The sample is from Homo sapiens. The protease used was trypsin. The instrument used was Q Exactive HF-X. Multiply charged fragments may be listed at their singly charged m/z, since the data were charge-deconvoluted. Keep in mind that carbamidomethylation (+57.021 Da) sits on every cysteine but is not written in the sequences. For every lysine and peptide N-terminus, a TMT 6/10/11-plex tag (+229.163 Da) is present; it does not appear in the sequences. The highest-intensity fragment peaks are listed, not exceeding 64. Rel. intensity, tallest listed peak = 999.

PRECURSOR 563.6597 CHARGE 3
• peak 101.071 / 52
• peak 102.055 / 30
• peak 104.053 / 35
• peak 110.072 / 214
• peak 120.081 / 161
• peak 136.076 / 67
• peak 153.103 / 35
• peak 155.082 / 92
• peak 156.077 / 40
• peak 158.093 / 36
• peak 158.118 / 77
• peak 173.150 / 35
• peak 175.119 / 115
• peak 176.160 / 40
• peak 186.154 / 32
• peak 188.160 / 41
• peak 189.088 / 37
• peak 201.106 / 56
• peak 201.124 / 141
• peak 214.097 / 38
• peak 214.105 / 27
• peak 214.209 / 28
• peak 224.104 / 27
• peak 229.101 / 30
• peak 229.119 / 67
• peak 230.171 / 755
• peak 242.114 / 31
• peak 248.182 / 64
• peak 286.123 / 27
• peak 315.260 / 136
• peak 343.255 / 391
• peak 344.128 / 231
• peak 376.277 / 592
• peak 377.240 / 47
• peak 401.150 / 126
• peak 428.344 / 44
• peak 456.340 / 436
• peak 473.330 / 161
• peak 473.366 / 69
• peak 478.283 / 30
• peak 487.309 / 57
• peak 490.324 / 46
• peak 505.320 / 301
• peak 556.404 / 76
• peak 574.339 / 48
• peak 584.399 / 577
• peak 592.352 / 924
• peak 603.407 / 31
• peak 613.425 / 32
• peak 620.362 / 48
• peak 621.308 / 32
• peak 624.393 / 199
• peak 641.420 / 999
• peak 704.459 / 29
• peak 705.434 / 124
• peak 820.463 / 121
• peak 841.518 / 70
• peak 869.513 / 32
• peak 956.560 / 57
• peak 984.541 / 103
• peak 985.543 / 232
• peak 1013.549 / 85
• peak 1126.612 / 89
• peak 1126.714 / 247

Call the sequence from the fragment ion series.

The uncharged mass of the precursor at m/z 563.6597 (3+) is 1687.957 Da.

With water plus a proton (19.018) as the starting point, the y ladder from the C-terminus reads:
y1 376.277: +357.259 = K(+229.16)
y2 505.320: +129.043 = E
y3 592.352: +87.032 = S
y4 705.434: +113.082 = L/I
y5 820.463: +115.029 = D
MH+ exceeds the last y ion by 868.50, corresponding to a gap that this step does not resolve

b ladder as read from the N-terminus, with a proton (1.007) as the base:
b1 343.255: +342.248 = L/I with the terminal +229.16
b2 456.340: +113.085 = L/I
b3 584.399: +128.059 = Q
b4 641.420: +57.021 = G
b6 869.513: +228.093 = a gap that fits D + L/I, or E + V, or M + P, or N + N (order open)
b7 984.541: +115.028 = D

So far the sequence reads LLQG[228.093 Da]DLSEK, with masses in place of the unread parts. L stands for leucine or isoleucine, which have the same mass.

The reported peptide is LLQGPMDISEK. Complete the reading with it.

228.093 Da is PM, whose residues add up to 228.093.
The peptide's calculated mass is 1687.958 Da.

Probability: 99%
Fragment assignments: 641.420 is b4, 592.352 is y3, 230.171 is cleaved tag, 376.277 is y1, 584.399 is b3, 456.340 is b2, 343.255 is b1, 505.320 is y2, 344.128 is PMD internal, 624.393 is b4-NH3, 201.124 is IS internal, 315.260 is a1, 401.150 is GPMD internal, 705.434 is y4, 820.463 is y5, 984.541 is b7, 155.082 is GP internal, 556.404 is a3, 841.518 is a6, 229.119 is DI internal, 487.309 is y2-H2O, 201.106 is PM-CO internal, 101.071 is imm Q, 574.339 is y3-H2O, 428.344 is a2, 104.053 is imm M, 613.425 is a4, 869.513 is b6, 102.055 is imm E, 229.101 is PM internal, 286.123 is GPM internal